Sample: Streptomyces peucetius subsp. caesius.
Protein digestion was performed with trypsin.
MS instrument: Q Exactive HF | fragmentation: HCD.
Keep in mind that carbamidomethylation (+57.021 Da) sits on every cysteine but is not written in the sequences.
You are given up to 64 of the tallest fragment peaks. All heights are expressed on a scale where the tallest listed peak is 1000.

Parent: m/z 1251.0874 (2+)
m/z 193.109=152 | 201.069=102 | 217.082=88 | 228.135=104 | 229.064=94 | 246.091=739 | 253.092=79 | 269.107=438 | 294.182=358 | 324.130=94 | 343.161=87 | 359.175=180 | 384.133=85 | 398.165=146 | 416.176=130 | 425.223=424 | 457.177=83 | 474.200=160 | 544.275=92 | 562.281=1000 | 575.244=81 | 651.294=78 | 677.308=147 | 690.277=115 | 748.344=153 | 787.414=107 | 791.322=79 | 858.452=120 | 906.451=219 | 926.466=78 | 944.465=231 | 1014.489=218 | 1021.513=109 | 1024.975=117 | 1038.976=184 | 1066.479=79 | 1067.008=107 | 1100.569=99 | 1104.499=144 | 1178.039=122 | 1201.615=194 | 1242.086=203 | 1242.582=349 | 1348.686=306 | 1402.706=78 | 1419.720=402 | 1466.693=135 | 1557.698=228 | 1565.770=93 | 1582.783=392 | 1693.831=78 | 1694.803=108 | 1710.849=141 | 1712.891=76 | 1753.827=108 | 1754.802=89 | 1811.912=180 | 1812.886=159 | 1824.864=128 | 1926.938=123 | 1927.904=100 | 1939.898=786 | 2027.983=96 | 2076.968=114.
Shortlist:
* MNLDTDTQYAFTRPVADHMFK, 0.99
Molecular formula: C110H165N29O34S2; Theoretical neutral mass: 2500.1515 Da; Explained intensity: 86%; Bond coverage: 18 of 20; Observed mass: 2500.160 Da; Residues whose order the peaks leave open: M1-N2, P14-V15
Peaks accounted for:
217.082: int DT
228.135: int NL
229.064: b2-NH3
246.091: b2
253.092: int DH
269.107: int HM
294.182: y2
324.130: int ADH
343.161: int NLD
359.175: b3
384.133: int DHM
416.176: int HMF
425.223: y3
457.177: b4-NH3
474.200: b4
544.275: y4-H2O
562.281: y4
575.244: b5
651.294: int PVADHM
677.308: y5
690.277: b6
748.344: y6
791.322: b7
906.451: y15 2+
926.466: y8-H2O
944.465: y8
1014.489: y17 2+
1038.976: b18 2+
1100.569: y9
1104.499: b19 2+
1178.039: b20 2+
1201.615: y10
1242.086: precursor-H2O 2+
1242.582: precursor-NH3 2+
1348.686: y11
1402.706: y12-NH3
1419.720: y12
1557.698: b13
1565.770: y13-NH3
1582.783: y13
1693.831: y14-NH3
1710.849: y14
1753.827: b15
1811.912: y15
1824.864: b16
1926.938: y16
1939.898: b17
2027.983: y17
2076.968: b18